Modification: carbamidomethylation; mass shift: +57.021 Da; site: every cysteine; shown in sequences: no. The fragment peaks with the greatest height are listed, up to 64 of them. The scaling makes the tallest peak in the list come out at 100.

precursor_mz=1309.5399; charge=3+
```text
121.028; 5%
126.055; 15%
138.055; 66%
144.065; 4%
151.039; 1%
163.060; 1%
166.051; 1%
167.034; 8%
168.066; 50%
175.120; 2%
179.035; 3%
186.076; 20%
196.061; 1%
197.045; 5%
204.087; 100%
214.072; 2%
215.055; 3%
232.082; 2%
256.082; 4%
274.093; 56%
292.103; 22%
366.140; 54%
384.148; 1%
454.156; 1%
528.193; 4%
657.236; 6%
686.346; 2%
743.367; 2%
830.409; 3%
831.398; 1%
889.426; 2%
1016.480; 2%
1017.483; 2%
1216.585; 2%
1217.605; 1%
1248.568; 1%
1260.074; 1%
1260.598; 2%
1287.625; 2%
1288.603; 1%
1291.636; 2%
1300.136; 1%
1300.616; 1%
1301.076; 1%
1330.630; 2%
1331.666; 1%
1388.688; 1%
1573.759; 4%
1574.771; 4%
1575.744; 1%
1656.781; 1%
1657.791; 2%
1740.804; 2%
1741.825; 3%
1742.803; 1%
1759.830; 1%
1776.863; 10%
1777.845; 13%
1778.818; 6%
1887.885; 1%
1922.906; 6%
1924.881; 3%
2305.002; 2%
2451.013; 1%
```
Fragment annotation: oxonium HexNAc 204.087; oxonium HexNAc fragment 138.055; oxonium NeuAc-H2O 274.093; oxonium HexHexNAc 366.140; oxonium HexNAc-2H2O 168.066; oxonium NeuAc 292.103; oxonium HexNAc-H2O 186.076; Y1 1776.863; oxonium HexHexNAcNeuAc 657.236; Y1+Fuc 1922.906; Y0 M+1 1574.771; Y0 1573.759; oxonium Hex2HexNAc 528.193; oxonium HexNAc fragment 144.065; y8 830.409; y1 175.120; y7 743.367; y9 M+1 1017.483; y9 1016.480; y11 1216.585; y12 1287.625; y6 686.346; y13 1388.688; b8 831.398
What it could be:
* N[Glycan:HexNAc4Hex5Fuc1NeuAc2]ATASLWSGPGLEDR via the M+2 peak - strong
Modifications: an N-glycan of composition HexNAc4Hex5Fuc1NeuAc2 on N1
Monoisotopic mass: 3923.5836 Da
Matched intensity: 80%
Source protein: Laminin subunit beta-3 (LAMB3, Q13751)
Residues: 604-618
Protein's organism: Homo sapiens
Precursor neutral mass: 3925.598 Da (M+2 peak)

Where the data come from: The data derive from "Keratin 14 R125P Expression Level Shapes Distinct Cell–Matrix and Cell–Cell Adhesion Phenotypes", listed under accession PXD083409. The material is from Homo sapiens. Sample conditions: material: integrin adhesion complexes from keratinocytes; time: 72 h culture; extract: DTBP-crosslinked integrin adhesion complex isolation, in-gel trypsin digestion. The sample was digested using trypsin. MS/MS acquired on Q Exactive HF.